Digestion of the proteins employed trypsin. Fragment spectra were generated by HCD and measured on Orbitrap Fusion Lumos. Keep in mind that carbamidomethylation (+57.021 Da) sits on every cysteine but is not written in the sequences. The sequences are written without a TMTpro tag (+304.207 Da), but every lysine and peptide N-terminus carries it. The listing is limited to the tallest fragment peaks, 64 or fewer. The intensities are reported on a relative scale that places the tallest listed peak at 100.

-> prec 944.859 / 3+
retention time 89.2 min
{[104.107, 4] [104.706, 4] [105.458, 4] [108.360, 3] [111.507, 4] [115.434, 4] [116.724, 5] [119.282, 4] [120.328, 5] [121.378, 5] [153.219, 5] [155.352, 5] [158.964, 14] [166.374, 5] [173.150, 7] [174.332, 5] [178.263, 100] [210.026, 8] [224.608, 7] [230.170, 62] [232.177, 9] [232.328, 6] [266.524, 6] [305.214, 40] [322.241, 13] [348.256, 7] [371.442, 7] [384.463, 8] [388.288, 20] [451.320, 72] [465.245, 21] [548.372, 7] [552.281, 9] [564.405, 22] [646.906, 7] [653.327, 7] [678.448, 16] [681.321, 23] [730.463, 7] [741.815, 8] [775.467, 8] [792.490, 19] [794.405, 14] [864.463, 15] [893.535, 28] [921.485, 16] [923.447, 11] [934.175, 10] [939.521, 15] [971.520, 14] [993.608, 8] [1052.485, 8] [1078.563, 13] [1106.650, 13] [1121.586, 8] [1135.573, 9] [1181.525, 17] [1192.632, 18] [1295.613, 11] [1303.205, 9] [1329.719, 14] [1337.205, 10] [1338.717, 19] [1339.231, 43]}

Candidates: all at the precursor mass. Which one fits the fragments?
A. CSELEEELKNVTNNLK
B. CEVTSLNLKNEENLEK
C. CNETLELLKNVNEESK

A

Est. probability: 99%
Annotation: y(1) at 451.320; y(2) at 564.405; y(3) at 678.448; y(4) at 792.490; y(5) at 893.535; y(7) at 1106.650; b(1) at 465.245; b(2) at 552.281; b(3) at 681.321; b(4) at 794.405; b(5) at 923.447; b(6) at 1052.485; b(7) at 1181.525; y(4)-NH3 at 775.467; a(3) at 653.327; cleaved tag at 305.214